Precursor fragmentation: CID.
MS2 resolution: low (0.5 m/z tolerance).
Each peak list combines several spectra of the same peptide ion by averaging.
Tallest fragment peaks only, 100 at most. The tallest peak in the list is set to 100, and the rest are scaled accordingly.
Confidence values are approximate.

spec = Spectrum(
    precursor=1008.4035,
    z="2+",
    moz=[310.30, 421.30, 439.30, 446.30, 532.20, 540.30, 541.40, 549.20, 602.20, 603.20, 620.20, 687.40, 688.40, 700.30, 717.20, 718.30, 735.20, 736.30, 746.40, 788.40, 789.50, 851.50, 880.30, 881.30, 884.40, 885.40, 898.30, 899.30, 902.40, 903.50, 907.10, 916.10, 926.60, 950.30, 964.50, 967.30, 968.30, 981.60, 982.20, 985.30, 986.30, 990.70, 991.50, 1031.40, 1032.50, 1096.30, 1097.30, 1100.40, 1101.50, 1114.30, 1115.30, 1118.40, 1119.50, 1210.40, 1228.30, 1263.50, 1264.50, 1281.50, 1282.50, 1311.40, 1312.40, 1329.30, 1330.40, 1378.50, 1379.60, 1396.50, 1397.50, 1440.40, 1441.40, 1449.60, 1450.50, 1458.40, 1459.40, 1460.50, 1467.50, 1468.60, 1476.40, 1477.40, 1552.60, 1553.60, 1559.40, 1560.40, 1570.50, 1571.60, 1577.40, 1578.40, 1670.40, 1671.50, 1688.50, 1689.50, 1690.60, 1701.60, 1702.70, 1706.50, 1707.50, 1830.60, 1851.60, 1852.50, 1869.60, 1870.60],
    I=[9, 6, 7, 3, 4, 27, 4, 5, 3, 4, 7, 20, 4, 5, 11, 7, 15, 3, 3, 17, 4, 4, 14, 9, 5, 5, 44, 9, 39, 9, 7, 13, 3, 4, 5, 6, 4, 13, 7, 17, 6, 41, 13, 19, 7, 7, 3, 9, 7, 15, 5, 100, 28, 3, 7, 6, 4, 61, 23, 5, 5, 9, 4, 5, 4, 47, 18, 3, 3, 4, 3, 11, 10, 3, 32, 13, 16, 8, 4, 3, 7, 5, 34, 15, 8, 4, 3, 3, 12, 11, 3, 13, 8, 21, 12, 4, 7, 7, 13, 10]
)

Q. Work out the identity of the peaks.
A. 310.30 y2; 439.30 y3; 540.30 y4; 687.40 y5; 788.40 y6; 902.40 y7; 1031.40 y8; 1118.40 y9; 1281.50 y10; 1396.50 y11; 1467.50 y12; 1570.50 y13; 1701.60 y14; 1830.60 y15; 916.10 y15(2+); 549.20 b5; 620.20 b6; 735.20 b7; 898.30 b8; 985.30 b9; 1114.30 b10; 1228.30 b11; 1329.30 b12; 1476.40 b13; 1577.40 b14; 1706.50 b15; 1869.60 b16; 884.40 y7-H2O; 1100.40 y9-H2O; 1263.50 y10-H2O; 1378.50 y11-H2O; 1449.60 y12-H2O; 1552.60 y13-H2O; 532.20 b5-NH3; 602.20 b6-H2O; 603.20 b6-NH3; 717.20 b7-H2O; 880.30 b8-H2O; 967.30 b9-H2O; 1096.30 b10-H2O; 1210.40 b11-H2O; 1311.40 b12-H2O; 1458.40 b13-H2O; 1688.50 b15-H2O; 1851.60 b16-H2O; 541.40 y4 iso1; 688.40 y5 iso1; 736.30 b7 iso1; 789.50 y6 iso1; 881.30 b8-H2O iso1; 899.30 b8 iso1; 903.50 y7 iso1; 986.30 b9 iso1; 1032.50 y8 iso1; 1115.30 b10 iso1; 1119.50 y9 iso1; 1282.50 y10 iso1; 1330.40 b12 iso1; 1379.60 y11-H2O iso1; 1397.50 y11 iso1; 1468.60 y12 iso1; 1477.40 b13 iso1; 1571.60 y13 iso1; 1578.40 b14 iso1; 1702.70 y14 iso1; 1707.50 b15 iso1; 1852.50 b16-H2O iso1; 1870.60 b16 iso1

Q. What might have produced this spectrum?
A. GQEMCADYSENTFTEYK
Chance of being right: 0.99

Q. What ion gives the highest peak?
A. m/z 1118.40 is assigned as y9, that is, the last 9 residues (SENTFTEYK), charge 1+.

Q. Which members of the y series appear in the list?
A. y2, y3, y4, y5, y6, y7, y8, y9, y10, y11, y12, y13, y14 and y15.

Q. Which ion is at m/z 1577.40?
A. The ion b14 accounts for m/z 1577.40: the first 14 residues (GQEMCADYSENTFT), charge 1+.

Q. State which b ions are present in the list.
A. b5, b6, b7, b8, b9, b10, b11, b12, b13, b14, b15 and b16.